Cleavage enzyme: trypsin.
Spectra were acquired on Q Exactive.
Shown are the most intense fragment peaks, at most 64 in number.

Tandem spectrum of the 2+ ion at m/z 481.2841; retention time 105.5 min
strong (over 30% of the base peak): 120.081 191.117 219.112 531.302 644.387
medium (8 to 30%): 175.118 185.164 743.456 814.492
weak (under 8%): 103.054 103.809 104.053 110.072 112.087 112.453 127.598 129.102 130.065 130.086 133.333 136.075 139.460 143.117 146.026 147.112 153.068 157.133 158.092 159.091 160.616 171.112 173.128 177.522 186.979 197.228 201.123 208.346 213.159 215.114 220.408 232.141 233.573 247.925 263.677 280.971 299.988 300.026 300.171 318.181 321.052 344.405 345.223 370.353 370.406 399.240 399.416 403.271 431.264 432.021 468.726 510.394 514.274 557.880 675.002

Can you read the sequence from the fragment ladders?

The precursor has m/z 481.2841 and charge 2+, which gives a neutral mass of 960.554 Da.

y ions, from the C-terminus, starting at water plus a proton (19.018):
y1 175.118: +156.100 = R
y2 232.141: +57.023 = G
y3 345.223: +113.082 = L/I
y4 531.302: +186.079 = W
y5 644.387: +113.085 = L/I
y6 743.456: +99.069 = V
y7 814.492: +71.036 = A
MH+ minus the last y ion: 147.07 = F

In the b series, reading runs from the N-terminus and begins at a proton (1.007):
b2 219.112: +218.105 = a gap that could be A + F
b3 318.181: +99.069 = V
b4 431.264: +113.083 = L/I

The peptide FAVLWLGR is the match, with a theoretical mass of 960.555 Da. The masses do not tell L from I, so that choice is not read from the ladders.

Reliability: very high
Ion assignments: {"imm. R-17": 112.087, "imm. F": 120.081, "int(AV-28)": 143.117, "y(1)-17": 158.092, "imm. W": 159.091, "int(AV)": 171.112, "y(1)": 175.118, "int(VL-28)": 185.164, "a(2)": 191.117, "int(VL)": 213.159, "y(2)-17": 215.114, "b(2)": 219.112, "y(2)": 232.141, "b(3)-18": 300.171, "b(3)": 318.181, "y(3)": 345.223, "y(7)-17^2+": 399.240, "a(4)": 403.271, "b(4)": 431.264, "y(4)-17": 514.274, "y(4)": 531.302, "y(5)": 644.387, "y(6)": 743.456, "y(7)": 814.492}